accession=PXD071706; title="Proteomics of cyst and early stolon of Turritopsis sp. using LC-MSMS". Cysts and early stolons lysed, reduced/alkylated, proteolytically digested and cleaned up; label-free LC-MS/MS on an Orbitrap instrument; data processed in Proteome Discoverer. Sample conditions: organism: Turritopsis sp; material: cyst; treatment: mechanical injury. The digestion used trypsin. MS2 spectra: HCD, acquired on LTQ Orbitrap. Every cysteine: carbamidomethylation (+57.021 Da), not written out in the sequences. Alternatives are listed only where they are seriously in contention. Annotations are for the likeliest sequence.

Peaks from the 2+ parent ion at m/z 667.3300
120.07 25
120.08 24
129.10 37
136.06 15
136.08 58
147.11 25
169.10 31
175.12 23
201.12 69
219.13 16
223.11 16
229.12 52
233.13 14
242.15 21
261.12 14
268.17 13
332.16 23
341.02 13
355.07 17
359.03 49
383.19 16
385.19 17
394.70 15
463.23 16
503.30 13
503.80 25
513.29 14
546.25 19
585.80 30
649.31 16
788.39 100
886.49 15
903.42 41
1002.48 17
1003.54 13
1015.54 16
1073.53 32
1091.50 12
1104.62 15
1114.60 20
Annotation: y7+ = 788.39, imm. Y = 136.08, y8+ = 903.42, y10+ = 1073.53, y11++ = 585.80, y1+ = 175.12, b3+ = 332.16, b5+ = 546.25, y9+ = 1002.48, y4+ = 463.23, internal PAVD = 383.19, y7++ = 394.70, b2+ = 261.12, a2+ = 233.13, internal PAV = 268.17
Proposed sequence: YPAVDPLDSNSR [99%]
Elemental formula: C57H88N16O21 | Error: +10.8 ppm | Matched intensity: 42% | Bonds covered: 7 of 11 | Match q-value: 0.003 | Observed mass: 1332.645 Da | Cleavage: one end was not made by the enzyme | Residues whose order the peaks leave open: P6-D8, S9-S11